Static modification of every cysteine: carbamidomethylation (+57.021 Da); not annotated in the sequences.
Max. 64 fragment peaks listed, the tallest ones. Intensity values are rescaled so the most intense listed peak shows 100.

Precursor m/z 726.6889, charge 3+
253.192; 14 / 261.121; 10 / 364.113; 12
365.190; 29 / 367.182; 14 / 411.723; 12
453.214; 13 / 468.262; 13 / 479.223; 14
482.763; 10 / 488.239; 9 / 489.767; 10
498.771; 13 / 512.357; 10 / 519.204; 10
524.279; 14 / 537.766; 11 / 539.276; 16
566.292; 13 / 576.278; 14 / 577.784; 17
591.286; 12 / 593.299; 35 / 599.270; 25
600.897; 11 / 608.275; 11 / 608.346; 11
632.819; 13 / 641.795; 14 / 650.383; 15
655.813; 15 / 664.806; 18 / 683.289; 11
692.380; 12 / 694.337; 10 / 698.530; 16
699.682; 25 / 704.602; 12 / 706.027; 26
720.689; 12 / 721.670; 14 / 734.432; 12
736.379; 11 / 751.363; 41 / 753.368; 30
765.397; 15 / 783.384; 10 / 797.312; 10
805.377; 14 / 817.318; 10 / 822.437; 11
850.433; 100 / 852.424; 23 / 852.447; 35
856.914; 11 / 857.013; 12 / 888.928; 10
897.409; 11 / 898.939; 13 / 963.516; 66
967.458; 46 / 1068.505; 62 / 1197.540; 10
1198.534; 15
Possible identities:
* NLHN[Deamidated]ITGVLM[Oxidation]TDSDFVSAVK: 0.75
* N[Deamidated]LHNITGVLM[Oxidation]TDSDFVSAVK: 0.05
Positional isomers that this scan does not fully resolve.
Precursor neutral mass: 2177.045 Da
Annotation (first sequence):
  364.113 int. M[Oxidation]TD
  365.190 b3
  367.182 b7-H2O++
  576.278 b5-NH3
  593.299 b5
  599.270 y11-H2O++
  608.275 y11++
  632.819 y12-CH4SO++
  650.383 y6
  655.813 y12-H2O++
  664.806 y12++
  694.337 b6
  720.689 parent-H2O+++
  751.363 b7
  765.397 y7
  822.437 a8
  850.433 b8
  852.447 y8
  898.939 y17-NH3++
  963.516 b9
  967.458 y9
  1068.505 y10
  1197.540 y11-H2O
  1198.534 y11-NH3

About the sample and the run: Recorded for this sample: organism: Macaca fascicularis; material: sperm. The peptides come from proteins digested with trypsin. The spectra were recorded on timsTOF Pro.